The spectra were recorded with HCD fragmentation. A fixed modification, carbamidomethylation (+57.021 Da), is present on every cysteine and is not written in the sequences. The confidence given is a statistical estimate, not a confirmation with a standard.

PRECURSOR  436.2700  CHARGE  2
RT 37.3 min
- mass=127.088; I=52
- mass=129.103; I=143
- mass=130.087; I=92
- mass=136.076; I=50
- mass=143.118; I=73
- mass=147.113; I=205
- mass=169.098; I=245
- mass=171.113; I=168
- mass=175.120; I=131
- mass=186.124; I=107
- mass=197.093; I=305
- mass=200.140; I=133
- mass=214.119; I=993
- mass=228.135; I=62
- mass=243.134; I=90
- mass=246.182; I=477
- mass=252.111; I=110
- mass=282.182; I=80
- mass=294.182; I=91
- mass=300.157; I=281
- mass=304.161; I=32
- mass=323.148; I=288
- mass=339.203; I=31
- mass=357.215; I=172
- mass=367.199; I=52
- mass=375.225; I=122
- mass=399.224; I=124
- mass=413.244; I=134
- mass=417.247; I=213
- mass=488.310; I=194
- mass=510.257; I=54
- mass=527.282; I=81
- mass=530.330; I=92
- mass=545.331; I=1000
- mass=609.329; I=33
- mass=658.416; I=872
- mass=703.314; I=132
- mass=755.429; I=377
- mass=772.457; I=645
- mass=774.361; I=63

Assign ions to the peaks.
545.331 (y5), 214.119 (b2), 658.416 (y6), 772.457 (y7), 246.182 (y2), 755.429 (y7-NH3), 197.093 (b2-NH3), 300.157 (int(GLE)), 147.113 (y1), 488.310 (y4), 357.215 (y3-H2O), 171.113 (int(IG)), 129.103 (y1-H2O), 413.244 (int(IGLE)), 200.140 (int(NI-CO)), 399.224 (int(GLEV)), 375.225 (y3), 186.124 (a2), 130.087 (y1-NH3), 243.134 (int(LE)), 143.118 (int(IG-CO)), 228.135 (int(NI)), 367.199 (b4-NH3), 609.329 (b6-NH3)

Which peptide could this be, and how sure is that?
VNIGLEVK
Chance of being right: 90%

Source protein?
Serine hydroxymethyltransferase, mitochondrial (SHMT2, P34897), residues 452 to 459.

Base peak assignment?
The peak at m/z 545.331 comes from y5, that is, the last 5 residues (GLEVK), charge 1+.

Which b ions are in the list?
b2.